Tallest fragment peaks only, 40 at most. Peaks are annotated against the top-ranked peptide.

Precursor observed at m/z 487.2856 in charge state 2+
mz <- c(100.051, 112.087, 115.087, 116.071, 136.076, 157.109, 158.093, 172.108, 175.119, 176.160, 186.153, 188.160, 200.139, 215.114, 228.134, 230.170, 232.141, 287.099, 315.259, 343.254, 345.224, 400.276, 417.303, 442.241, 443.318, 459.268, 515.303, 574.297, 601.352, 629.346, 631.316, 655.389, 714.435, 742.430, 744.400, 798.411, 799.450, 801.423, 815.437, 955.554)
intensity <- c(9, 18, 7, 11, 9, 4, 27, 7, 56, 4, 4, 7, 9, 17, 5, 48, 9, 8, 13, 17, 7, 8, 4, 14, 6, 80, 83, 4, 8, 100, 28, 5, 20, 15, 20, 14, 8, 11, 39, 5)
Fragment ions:
m/z 175.119: y1
m/z 232.141: y2
m/z 345.224: y3
m/z 459.268: y4
m/z 574.297: y5
m/z 631.316: y6
m/z 343.254: b1
m/z 400.276: b2
m/z 515.303: b3
m/z 629.346: b4
m/z 742.430: b5
m/z 799.450: b6
m/z 157.109: y1-H2O
m/z 158.093: y1-NH3
m/z 215.114: y2-NH3
m/z 442.241: y4-NH3
m/z 315.259: a1
m/z 601.352: a4
m/z 714.435: a5
m/z 200.139: internal NI-CO
m/z 228.134: internal NI
m/z 287.099: internal GDN
m/z 112.087: R-NH3 immonium
m/z 230.170: whole tag
Peptide candidates: {"(+229.16)-LGDNIGR": 0.99}
Elemental formula: C38[13C]4H73N12[15N]O13 | Theoretical neutral mass: 972.5555 Da | Mass error: +1.1 ppm | Share of listed intensity explained: 79% | Cleavages seen: 6 of 6 | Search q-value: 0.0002 | Measured neutral mass: 972.557 Da

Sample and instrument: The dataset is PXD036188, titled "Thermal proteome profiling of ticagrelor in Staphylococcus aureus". The analysed material came from Staphylococcus aureus. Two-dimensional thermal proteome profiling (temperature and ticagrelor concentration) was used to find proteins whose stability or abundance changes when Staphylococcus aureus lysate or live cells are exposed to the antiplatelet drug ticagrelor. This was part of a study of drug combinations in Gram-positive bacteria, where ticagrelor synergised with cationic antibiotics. The sample: tmt mix: ticagrelor doses and temperatures (2D thermal proteome profiling). Digested with trypsin. Run on Q Exactive.